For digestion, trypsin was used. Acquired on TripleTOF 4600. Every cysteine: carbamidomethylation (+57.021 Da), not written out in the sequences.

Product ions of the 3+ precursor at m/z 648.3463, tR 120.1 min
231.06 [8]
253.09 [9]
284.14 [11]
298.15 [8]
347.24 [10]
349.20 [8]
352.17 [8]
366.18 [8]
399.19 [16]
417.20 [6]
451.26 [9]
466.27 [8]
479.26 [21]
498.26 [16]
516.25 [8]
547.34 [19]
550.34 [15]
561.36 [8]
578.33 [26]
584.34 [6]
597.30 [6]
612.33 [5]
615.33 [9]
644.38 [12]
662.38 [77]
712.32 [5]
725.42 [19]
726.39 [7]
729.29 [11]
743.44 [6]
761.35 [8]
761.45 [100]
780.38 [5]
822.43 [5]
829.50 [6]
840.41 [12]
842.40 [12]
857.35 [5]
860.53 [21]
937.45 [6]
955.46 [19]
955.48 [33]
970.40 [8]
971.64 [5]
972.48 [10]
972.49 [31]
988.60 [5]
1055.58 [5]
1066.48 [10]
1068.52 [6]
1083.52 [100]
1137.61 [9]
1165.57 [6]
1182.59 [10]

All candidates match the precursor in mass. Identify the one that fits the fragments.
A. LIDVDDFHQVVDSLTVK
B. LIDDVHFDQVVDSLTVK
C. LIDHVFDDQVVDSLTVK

C, peptide LIDHVFDDQVVDSLTVK.

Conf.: high, 99%
Peak assignments: 347.24 is y3 | 547.34 is y5 | 662.38 is y6 | 761.45 is y7 | 860.53 is y8 | 988.60 is y9 | 479.26 is b4 | 578.33 is b5 | 725.42 is b6 | 955.46 is b8 | 1083.52 is b9 | 1182.59 is b10 | 743.44 is y7-H2O | 822.43 is b7-H2O | 937.45 is b8-H2O | 1066.48 is b9-NH3 | 1165.57 is b10-NH3 | 840.41 is b15-H2O^2 | 550.34 is a5 | 231.06 is internal-DD | 253.09 is internal-DH | 366.18 is internal-IDH